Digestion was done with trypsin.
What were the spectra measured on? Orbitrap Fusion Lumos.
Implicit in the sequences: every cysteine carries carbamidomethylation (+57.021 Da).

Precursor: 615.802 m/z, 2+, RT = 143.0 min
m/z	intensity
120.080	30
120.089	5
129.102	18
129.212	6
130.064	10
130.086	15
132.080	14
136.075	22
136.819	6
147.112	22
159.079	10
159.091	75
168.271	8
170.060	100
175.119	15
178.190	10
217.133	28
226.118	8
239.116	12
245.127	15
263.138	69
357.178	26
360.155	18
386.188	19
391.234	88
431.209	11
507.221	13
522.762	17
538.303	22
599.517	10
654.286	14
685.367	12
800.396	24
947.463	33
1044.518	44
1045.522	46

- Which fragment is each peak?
  y1 +K 147.11; y3 +PF 391.23; y4 +F 538.30; y5 +F 685.37; y6 +D 800.40; y7 +F 947.46; y8 +P 1044.52; y8²⁺ 522.76; b3 +WPF 431.21; y1-H2O 129.10; y1-NH3 130.09; int(PF-CO) 217.13; int(PF) 245.13; int(PFD) 360.16; int(PFDF) 507.22; int(PFDFF) 654.29; immonium F 120.08; immonium W 159.09; y8 M+1 1045.52

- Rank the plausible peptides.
  WPFDFFPFK - 99%

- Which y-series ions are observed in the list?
  y1, y3, y4, y5, y6, y7 and y8.